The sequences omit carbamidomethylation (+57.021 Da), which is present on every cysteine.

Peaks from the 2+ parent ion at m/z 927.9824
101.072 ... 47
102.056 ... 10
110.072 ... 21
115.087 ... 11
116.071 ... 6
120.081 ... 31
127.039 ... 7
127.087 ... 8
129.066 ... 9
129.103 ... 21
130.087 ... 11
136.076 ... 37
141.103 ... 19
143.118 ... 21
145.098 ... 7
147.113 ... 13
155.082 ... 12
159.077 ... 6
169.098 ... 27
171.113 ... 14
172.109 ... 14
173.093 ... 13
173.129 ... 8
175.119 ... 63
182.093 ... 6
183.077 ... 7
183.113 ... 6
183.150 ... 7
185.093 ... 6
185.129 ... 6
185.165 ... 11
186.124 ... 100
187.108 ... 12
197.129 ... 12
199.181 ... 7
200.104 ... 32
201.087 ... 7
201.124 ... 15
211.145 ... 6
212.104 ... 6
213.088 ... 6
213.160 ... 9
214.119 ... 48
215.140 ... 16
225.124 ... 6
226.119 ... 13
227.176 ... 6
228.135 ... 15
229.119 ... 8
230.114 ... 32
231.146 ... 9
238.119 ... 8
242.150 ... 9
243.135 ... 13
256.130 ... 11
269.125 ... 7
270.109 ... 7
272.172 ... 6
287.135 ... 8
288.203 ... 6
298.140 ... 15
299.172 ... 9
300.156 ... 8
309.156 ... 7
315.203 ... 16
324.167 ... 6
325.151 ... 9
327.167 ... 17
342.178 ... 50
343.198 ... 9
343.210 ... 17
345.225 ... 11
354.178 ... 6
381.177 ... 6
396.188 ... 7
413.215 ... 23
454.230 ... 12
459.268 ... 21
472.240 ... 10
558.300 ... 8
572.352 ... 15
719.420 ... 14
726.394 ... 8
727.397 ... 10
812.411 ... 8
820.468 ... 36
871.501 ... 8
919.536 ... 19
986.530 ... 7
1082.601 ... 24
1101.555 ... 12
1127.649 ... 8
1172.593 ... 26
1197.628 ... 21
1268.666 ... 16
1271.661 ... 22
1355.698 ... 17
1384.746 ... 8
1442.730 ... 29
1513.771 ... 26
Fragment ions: 175.119 y1, 288.203 y2, 345.225 y3, 459.268 y4, 572.352 y5, 719.420 y6, 820.468 y7, 919.536 y8, 1082.601 y9, 1197.628 y10, 1268.666 y11, 1355.698 y12, 1442.730 y13, 1513.771 y14, 214.119 b2, 342.178 b3, 413.215 b4, 812.411 y15-18^2, 324.167 b3-18, 325.151 b3-17, 396.188 b4-17, 186.124 a2, 143.118 int(GI-28), 159.077 int(AS), 171.113 int(GI), 172.109 int(QA-28), 173.129 int(VT-28), 183.113 int(VT-18), 200.104 int(QA), 201.124 int(VT), 228.135 int(VQ), 269.125 int(QAS-18), 287.135 int(QAS), 299.172 int(VQA), 101.072 imm(Q), 120.081 imm(F), 136.076 imm(Y)
Suggested sequence: NVQASSADYVTFINGIR [90%]
PTMs: none
Monoisotopic mass: 1853.9272 Da
Precursor mass error: +12.4 ppm
Explained intensity: 55%
Backbone bonds with an ion: 15 of 16
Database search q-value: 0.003
Neutral mass: 1853.950 Da
Residues whose order the peaks leave open: N1-V2

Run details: Experimental condition: material: painting ground layer (canvas). The peptides result from digestion with trypsin. Recorded with HCD fragmentation (instrument: Q Exactive HF).